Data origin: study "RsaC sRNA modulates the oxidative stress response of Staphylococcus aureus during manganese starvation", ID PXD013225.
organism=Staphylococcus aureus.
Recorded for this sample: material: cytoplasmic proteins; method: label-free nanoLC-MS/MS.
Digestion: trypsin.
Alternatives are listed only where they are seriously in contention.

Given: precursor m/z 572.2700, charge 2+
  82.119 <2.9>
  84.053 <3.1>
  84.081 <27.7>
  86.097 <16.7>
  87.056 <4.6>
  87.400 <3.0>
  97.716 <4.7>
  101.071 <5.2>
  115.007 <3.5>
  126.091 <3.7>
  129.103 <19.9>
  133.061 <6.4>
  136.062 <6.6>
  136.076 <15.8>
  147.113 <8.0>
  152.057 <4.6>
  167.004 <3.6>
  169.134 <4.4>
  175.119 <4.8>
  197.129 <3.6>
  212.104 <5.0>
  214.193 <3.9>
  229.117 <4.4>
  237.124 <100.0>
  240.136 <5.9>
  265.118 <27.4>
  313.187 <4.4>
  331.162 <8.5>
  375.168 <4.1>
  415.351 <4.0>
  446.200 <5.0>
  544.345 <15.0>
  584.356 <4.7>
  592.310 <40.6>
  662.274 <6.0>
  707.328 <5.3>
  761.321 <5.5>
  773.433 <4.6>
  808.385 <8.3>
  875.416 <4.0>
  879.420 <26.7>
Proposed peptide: TYATDPNYAK [firm, 99%]
Formula: C51H74N12O18
Precursor error: +0.9 ppm
Cleavages seen: 4 of 9
Order not fixed by the main ion series: T1-Y2, T4-D5, P6-A9
Peak identities: 237.124 [a2], 592.310 [y5], 84.081 [imm. K-NH3], 265.118 [b2], 879.420 [y8], 129.103 [y1-H2O], 136.076 [imm. Y], 808.385 [y7], 147.113 [y1], 212.104 [internal-PN], 87.056 [imm. N], 375.168 [internal-PNY]